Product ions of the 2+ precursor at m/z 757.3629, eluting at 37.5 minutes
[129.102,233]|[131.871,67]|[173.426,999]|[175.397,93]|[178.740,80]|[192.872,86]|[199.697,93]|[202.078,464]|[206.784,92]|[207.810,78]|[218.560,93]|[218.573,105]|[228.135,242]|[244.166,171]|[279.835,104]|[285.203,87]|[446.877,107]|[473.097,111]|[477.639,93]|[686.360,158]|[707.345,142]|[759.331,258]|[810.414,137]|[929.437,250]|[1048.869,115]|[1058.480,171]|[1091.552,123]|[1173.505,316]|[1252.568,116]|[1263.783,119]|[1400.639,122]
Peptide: LGGLDEGIEYEYR, secure
Modifications: none; Precursor error: +1.1 ppm; Bond coverage: 6 of 12; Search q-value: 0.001; From protein: Titin (LOC106582275, A0A1S3NZ45); Precursor neutral mass: 1512.711 Da; Residues whose order the peaks leave open: G7-I8, E9-R13
Ion assignments:
759.331: y5
929.437: y7
1058.480: y8
1173.505: y9
1400.639: y12
228.135: b3

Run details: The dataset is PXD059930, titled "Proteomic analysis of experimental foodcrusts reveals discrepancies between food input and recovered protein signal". For digestion, trypsin was used. Acquisition details: instrument Orbitrap Fusion, fragmentation HCD.